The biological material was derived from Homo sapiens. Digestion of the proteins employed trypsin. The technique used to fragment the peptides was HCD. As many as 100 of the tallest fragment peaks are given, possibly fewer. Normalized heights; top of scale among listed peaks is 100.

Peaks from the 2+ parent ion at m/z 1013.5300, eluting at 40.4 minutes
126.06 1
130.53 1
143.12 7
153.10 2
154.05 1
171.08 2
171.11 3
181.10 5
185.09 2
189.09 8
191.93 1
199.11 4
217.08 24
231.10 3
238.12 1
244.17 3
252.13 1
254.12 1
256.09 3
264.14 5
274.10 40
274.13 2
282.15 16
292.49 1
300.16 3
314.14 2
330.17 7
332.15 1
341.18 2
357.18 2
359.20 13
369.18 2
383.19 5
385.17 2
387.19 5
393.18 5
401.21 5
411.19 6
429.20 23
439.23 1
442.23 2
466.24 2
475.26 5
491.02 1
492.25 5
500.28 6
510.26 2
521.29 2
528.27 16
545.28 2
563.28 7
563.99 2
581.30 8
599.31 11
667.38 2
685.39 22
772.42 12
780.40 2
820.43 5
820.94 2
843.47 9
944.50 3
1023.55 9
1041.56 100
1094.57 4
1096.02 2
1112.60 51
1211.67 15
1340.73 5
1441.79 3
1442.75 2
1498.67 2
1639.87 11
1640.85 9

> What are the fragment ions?
ion	m/z
y2	244.17
y5	475.26
y7	685.39
y8	772.42
y9	843.47
y10	944.50
y11	1041.56
y11^2	521.29
y12	1112.60
y13	1211.67
y14	1340.73
y17	1639.87
y17^2	820.43
b2	217.08
b3	274.10
b4	387.19
y7-18	667.38
y11-18	1023.55
b3-18	256.09
b4-18	369.18
b5-18	466.24
a2	189.09
a4	359.20
internal GI-28	143.12
internal GI	171.11
internal PT-18	181.10
internal SP	185.09
internal PT	199.11
internal TE	231.10
internal EGI-18	282.15
internal EGI	300.16
internal TEV	330.17
internal APTA	341.18
internal PTAS	357.18
internal TEVA	401.21
internal PTTE	429.20
internal PLSGS	442.23
internal PTTEV	528.27
internal PTTEVA	599.31

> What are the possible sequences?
{"SEGIPTTEVAPTASPLSGSPK": "very likely, 90%"}